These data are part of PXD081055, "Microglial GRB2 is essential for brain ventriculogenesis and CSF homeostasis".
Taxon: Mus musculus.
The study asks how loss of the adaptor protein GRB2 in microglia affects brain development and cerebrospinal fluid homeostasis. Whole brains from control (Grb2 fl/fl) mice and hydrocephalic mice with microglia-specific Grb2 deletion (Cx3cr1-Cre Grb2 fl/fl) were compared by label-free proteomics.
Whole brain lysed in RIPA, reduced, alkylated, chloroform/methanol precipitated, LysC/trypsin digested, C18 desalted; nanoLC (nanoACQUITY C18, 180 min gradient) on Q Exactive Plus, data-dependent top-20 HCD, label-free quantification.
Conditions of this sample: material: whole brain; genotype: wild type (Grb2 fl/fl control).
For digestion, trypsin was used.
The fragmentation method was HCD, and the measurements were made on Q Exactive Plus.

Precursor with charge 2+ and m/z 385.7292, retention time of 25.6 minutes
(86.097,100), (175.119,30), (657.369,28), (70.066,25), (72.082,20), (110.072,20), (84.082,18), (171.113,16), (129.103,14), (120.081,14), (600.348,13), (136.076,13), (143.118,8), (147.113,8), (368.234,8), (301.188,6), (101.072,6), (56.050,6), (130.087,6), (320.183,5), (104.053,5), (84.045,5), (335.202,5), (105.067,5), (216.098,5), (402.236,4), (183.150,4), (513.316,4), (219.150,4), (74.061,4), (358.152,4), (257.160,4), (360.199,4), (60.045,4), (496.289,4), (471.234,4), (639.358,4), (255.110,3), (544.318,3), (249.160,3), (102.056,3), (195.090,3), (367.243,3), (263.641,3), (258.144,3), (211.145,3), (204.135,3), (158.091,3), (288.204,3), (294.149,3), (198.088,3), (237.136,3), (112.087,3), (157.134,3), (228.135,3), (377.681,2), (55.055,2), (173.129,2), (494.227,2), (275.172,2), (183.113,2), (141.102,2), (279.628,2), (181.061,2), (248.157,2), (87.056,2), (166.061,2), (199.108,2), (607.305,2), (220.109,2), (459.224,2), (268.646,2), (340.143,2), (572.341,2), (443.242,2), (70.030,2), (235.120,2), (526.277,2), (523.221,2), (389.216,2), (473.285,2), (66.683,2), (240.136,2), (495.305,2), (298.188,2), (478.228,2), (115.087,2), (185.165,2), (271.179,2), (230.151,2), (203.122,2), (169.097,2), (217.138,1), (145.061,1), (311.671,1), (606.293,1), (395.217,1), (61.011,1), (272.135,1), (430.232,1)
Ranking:
#1 LGSQPIR [90%]
Mods: none
Chemical formula: C33H59N11O10
Intensity explained: 53%
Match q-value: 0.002
From protein: Traf2 and NCK-interacting protein kinase (Tnik, P83510)
Position in protein: 670-676
Protein's organism: Mus musculus
Interpreted peaks: 175.119: y1 | 288.204: y2 | 513.316: y4 | 257.160: y4^2+ | 600.348: y5 | 657.369: y6 | 171.113: b2 | 258.144: b3 | 158.091: y1-NH3 | 271.179: y2-NH3 | 367.243: y3-H2O | 368.234: y3-NH3 | 495.305: y4-H2O | 496.289: y4-NH3 | 639.358: y6-H2O | 320.183: y6-H2O^2+ | 240.136: b3-H2O | 143.118: a2 | 230.151: a3 | 145.061: int. GS | 183.150: int. PI-CO | 198.088: int. SQ-H2O | 211.145: int. PI | 216.098: int. SQ | 60.045: immonium S | 70.066: immonium P | 84.045: immonium Q-NH3 | 86.097: immonium L/I | 101.072: immonium Q | 112.087: immonium R-NH3